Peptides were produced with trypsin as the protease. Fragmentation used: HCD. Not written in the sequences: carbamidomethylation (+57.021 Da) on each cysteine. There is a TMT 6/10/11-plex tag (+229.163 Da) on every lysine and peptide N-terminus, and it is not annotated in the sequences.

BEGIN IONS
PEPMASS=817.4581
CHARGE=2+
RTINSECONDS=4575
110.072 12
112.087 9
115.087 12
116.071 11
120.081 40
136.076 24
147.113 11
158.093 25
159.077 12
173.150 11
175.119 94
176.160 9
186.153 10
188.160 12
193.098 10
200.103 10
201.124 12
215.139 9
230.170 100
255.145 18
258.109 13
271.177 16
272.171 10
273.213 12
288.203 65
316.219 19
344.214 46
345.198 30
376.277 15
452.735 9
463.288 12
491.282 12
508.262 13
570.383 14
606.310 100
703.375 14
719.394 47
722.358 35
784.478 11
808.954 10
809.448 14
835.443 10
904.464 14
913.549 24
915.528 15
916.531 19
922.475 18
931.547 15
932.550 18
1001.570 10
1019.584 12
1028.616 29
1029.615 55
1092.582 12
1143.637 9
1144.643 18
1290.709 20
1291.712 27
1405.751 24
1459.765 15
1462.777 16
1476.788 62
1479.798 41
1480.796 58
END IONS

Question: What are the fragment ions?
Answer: y1 +R (175.119), y2 +I (288.203), y6 (703.375), y8 +VL (915.528), y9 +I (1028.616), y10 +D (1143.637), y11 +F (1290.709), b1 +N (344.214), b2 +F (491.282), b3 +D (606.310), b4 +I (719.394), b6 +VL (931.547), y1-NH3 (158.093), y2-NH3 (271.177), a1 (316.219), a2 (463.288), precursor-NH3(2+) (808.954), internal SA (159.077), internal AQ (200.103), internal LS (201.124), internal QE (258.109), immonium R-NH3 (112.087), immonium F (120.081), tag ion (230.170), y11+i (1291.712)

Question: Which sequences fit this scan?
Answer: NFDIVLSAQEIR [confident, 99%]

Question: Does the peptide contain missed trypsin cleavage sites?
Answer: There are none.